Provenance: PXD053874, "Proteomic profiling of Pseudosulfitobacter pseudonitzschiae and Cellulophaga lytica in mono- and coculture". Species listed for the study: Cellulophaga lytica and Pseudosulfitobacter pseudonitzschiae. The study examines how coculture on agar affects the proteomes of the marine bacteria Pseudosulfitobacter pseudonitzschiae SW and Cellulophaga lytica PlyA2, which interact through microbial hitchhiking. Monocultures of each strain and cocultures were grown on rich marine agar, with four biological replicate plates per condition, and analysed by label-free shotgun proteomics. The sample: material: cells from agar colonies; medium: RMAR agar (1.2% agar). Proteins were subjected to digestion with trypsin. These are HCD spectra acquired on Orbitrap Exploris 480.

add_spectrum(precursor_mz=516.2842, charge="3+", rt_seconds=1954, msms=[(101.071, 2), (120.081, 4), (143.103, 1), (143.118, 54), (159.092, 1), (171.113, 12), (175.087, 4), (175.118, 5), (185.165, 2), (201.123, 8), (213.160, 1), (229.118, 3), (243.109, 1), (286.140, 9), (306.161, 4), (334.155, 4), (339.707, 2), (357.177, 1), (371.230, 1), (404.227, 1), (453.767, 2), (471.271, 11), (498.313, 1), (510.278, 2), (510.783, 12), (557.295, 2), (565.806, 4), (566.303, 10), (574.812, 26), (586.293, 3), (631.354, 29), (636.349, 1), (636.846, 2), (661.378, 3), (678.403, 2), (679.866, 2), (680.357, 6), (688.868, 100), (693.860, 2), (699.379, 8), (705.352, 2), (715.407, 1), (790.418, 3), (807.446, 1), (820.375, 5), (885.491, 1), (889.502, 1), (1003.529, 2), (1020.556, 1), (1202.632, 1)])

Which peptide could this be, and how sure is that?
GIDIQNVEYALRR
Probability: 99%

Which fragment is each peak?
| m/z | ion |
|---|---|
| 175.118 | y1 |
| 678.403 | y5 |
| 339.707 | y5²⁺ |
| 807.446 | y6 |
| 404.227 | y6²⁺ |
| 1020.556 | y8 |
| 510.783 | y8²⁺ |
| 574.812 | y9²⁺ |
| 631.354 | y10²⁺ |
| 688.868 | y11²⁺ |
| 171.113 | b2 |
| 286.140 | b3 |
| 498.313 | y4-NH3 |
| 661.378 | y5-NH3 |
| 790.418 | y6-NH3 |
| 1003.529 | y8-NH3 |
| 565.806 | y9-H2O²⁺ |
| 566.303 | y9-NH3²⁺ |
| 679.866 | y11-H2O²⁺ |
| 680.357 | y11-NH3²⁺ |
| 143.118 | a2 |
| 510.278 | precursor-H2O³⁺ |
| 201.123 | int ID-CO |
| 229.118 | int ID |
| 243.109 | int QN |
| 357.177 | int DIQ |
| 101.071 | immonium Q |